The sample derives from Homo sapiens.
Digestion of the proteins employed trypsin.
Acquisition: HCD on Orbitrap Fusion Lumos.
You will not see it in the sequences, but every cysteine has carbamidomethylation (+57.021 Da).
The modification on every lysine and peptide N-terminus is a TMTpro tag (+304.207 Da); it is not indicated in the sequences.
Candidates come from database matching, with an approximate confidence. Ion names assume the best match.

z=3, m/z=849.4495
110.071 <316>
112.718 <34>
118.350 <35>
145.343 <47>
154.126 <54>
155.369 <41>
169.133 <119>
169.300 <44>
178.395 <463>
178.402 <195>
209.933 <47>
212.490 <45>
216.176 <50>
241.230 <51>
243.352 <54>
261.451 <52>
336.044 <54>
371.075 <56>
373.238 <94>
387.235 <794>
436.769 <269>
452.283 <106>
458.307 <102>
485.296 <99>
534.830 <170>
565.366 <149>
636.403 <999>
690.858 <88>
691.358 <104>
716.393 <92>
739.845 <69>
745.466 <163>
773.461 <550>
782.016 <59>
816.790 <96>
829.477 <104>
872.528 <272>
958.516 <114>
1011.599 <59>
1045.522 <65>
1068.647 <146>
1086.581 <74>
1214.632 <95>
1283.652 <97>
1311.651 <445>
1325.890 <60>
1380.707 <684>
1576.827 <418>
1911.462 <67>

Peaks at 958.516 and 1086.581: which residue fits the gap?
Measured gap 128.065 versus residue mass 128.059: a match to glutamine (Q).

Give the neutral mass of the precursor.
The expression (m/z − 1.00728) × 3 evaluates to 2545.327 Da.

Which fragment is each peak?
110.071,immonium H
387.235,b4²⁺
436.769,b5²⁺
452.283,b1
458.307,y4
485.296,b6²⁺
534.830,b7²⁺
565.366,b2
636.403,b3
690.858,y12-H3PO4²⁺
691.358,y12-H3PO4²⁺+i
716.393,y6
739.845,y12²⁺
745.466,a4
773.461,b4
816.790,precursor-H3PO4³⁺
829.477,y7
872.528,b5
958.516,y8
1068.647,b7
1086.581,y9
1214.632,y10
1283.652,y11-H3PO4
1380.707,y12-H3PO4
1576.827,y14-H3PO4

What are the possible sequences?
FIAHVPVPS(ph)QQEIEEALVR
Chance of being right: 0.99
Alternative assignments: none

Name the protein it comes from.
Pre-mRNA-splicing factor ISY1 homolog (ISY1, Q9ULR0), residues 239 to 257.

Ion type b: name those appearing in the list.
b1, b2, b3, b4, b5, b6 and b7.

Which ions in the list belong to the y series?
y4, y6, y7, y8, y9, y10 and y12.

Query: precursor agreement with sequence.
The calculated m/z is 849.4495, so the error is 0.0 ppm.